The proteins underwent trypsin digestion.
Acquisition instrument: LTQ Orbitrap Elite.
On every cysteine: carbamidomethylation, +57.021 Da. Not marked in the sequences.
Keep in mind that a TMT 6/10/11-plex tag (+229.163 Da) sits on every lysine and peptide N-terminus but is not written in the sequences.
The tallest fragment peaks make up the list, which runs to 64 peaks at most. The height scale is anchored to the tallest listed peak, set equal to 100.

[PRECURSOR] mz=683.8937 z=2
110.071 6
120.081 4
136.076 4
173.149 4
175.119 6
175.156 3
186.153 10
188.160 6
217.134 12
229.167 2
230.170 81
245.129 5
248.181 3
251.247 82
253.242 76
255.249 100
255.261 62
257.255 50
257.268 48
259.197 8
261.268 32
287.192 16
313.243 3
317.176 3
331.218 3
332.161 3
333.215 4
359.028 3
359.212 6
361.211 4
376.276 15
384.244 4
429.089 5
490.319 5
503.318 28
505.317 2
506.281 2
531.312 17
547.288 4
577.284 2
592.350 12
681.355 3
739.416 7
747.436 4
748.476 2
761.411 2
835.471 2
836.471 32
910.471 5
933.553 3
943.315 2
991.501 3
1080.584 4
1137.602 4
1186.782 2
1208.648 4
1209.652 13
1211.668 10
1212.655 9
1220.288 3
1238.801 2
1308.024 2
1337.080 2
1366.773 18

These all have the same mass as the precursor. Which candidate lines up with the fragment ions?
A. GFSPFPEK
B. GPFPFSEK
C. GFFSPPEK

Candidate B. Compare the matched b and y ions: 5 for A, 10 for B and 5 for C.

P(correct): 0.99
Identified fragments:
immonium F: 120.08
intact tag: 230.17
a1: 259.20
b1: 287.19
y4-H2O++: 361.21
y1: 376.28
b2: 384.24
a3: 503.32
y2: 505.32
b3: 531.31
y3: 592.35
y4: 739.42
y5: 836.47
b7: 991.50
y7: 1080.58
prec: 1366.77